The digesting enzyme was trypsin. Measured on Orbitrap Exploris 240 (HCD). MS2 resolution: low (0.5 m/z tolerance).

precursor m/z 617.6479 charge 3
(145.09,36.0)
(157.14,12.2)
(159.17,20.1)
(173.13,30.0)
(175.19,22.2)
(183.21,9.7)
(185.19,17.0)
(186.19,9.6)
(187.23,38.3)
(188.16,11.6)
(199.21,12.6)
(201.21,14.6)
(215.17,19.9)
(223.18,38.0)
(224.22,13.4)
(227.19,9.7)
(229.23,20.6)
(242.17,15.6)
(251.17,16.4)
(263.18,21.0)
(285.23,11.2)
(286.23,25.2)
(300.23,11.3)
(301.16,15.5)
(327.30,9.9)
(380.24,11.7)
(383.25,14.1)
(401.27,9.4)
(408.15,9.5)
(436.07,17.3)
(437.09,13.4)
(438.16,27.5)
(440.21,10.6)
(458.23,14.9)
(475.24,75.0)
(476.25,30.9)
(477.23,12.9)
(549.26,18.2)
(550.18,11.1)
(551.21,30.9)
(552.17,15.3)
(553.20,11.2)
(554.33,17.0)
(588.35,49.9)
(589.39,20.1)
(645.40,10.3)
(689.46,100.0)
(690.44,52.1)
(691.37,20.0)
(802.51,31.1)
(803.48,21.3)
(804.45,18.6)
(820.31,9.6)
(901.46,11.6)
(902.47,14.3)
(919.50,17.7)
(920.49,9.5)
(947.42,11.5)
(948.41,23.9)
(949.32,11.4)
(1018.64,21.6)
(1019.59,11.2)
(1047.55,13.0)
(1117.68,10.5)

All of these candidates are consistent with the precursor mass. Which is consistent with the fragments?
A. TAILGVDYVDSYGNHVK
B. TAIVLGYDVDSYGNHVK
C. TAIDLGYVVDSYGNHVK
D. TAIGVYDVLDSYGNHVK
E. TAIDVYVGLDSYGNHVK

Choice C, TAIDLGYVVDSYGNHVK. Ion types: b and y; matched: 9 for A, 9 for B, 11 for C, 8 for D and 9 for E.

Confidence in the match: very strong
Fragment matches:
- 145.09: a2
- 173.13: b2
- 286.23: b3
- 1018.64: y9
- 229.23: y2-17
- 919.50: y8
- 554.33: y5
- 383.25: y3
- 1047.55: b10
- 1019.59: y9 isotope
- 1117.68: y10
- 920.49: y8 isotope
- 401.27: b4